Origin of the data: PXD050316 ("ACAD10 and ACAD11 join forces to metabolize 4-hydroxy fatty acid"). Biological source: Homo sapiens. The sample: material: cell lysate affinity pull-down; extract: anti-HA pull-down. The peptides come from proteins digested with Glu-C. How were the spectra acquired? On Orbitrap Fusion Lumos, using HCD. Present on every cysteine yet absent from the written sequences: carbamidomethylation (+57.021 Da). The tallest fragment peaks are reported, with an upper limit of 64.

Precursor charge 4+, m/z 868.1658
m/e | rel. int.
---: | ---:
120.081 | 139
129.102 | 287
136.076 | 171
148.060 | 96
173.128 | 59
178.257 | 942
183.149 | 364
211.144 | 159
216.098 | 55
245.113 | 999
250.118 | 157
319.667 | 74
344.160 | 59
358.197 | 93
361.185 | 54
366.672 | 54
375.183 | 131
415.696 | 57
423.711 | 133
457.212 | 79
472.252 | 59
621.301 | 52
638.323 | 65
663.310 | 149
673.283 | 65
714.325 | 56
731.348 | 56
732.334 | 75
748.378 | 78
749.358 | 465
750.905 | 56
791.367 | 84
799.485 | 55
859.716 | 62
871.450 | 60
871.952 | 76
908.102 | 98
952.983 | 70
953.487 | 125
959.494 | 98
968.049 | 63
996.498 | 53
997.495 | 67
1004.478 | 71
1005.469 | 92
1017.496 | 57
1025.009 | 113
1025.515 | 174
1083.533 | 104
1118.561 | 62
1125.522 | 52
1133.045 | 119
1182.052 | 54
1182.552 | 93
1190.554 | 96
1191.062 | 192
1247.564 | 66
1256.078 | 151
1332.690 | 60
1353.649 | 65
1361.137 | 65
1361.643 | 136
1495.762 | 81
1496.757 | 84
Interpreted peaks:
y1 +E: 148.06
y5: 663.31
y6 +Q: 791.37
y8 +NV: 1004.48
y11 +SKL: 1332.69
y12 +Y: 1495.76
y12++: 748.38
y14++ +FV: 871.45
y15++ +Y: 952.98
y16++ +S: 996.50
y17++ +G: 1025.01
y19++ +TN[+0.9840]: 1133.05
b5: 621.30
b6 +Q: 749.36
b6++: 375.18
b7++ +P: 423.71
b8 +I: 959.49
b6-H2O: 731.35
b6-NH3: 732.33
b6-NH3++: 366.67
a2: 250.12
KNTQ internal: 472.25
imm F: 120.08
imm Y: 136.08
y14++ iso1: 871.95
y15++ iso1: 953.49
y17++ iso1: 1025.52
y12 iso1: 1496.76
Assignment: NYKNTQPIMNTN[+0.9840]GSYFVYSKLNVQKSNWE as its M+1 isotope [0.85]
Formula: C155H230N40O49S; Theoretical neutral mass: 3467.6456 Da; Backbone bonds with an ion: 15 of 28